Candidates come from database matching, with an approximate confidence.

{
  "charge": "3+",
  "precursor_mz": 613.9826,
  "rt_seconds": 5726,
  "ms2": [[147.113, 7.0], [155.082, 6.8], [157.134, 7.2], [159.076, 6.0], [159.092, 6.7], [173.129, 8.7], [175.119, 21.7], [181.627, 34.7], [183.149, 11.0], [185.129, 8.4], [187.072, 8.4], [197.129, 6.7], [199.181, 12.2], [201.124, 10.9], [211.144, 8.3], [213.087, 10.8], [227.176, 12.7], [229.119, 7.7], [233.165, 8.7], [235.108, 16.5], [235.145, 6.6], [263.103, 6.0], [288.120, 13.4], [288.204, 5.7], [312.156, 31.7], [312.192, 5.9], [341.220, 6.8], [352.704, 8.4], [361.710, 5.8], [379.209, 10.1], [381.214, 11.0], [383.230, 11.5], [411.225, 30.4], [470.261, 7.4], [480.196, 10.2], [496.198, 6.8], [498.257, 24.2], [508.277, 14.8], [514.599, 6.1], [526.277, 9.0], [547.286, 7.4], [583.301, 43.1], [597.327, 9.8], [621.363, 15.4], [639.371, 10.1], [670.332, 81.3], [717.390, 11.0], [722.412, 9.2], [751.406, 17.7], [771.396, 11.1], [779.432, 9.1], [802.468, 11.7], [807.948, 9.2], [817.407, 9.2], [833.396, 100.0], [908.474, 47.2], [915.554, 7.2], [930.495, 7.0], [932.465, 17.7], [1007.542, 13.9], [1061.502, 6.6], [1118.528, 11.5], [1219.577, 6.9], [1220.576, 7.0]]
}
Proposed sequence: PDVVPITGEVYSGFGFR - 99%
Elemental formula: C86H126N20O25 | Mass error: +3.1 ppm | Explained intensity: 67% | Bond coverage: 14 of 16 | Cleavage: one end was not made by the enzyme
Interpreted peaks:
m/z 159.076: TG internal
m/z 175.119: y1
m/z 183.149: PI-CO internal
m/z 187.072: GE internal
m/z 197.129: VP internal
m/z 201.124: EV-CO internal
m/z 211.144: PI internal
m/z 213.087: b2
m/z 229.119: EV internal
m/z 288.120: TGE internal
m/z 312.156: b3
m/z 312.192: PIT internal
m/z 379.209: y3
m/z 383.230: a4
m/z 411.225: b4
m/z 498.257: PITGE internal
m/z 508.277: b5
m/z 526.277: y4
m/z 583.301: y5
m/z 597.327: PITGEV internal
m/z 621.363: b6
m/z 670.332: y6
m/z 722.412: b7
m/z 779.432: b8
m/z 833.396: y7
m/z 908.474: b9
m/z 932.465: y8
m/z 1007.542: b10
m/z 1061.502: y9
m/z 1118.528: y10
m/z 1219.577: y11
m/z 1220.576: y11 13C

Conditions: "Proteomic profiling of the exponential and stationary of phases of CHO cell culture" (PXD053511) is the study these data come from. Species: Cricetulus griseus. Recorded for this sample: strain: CHO-K1GS (non-antibody producing); material: cell pellet; medium: CD FortiCHO with 4 mM L-glutamine; treatment: cycloheximide before harvest; dose: 100 µg/ml for 5 min; time: 96 h (exponential phase). The digestion used trypsin. Mass spectrometer: Orbitrap Eclipse. Fragmentation method: HCD.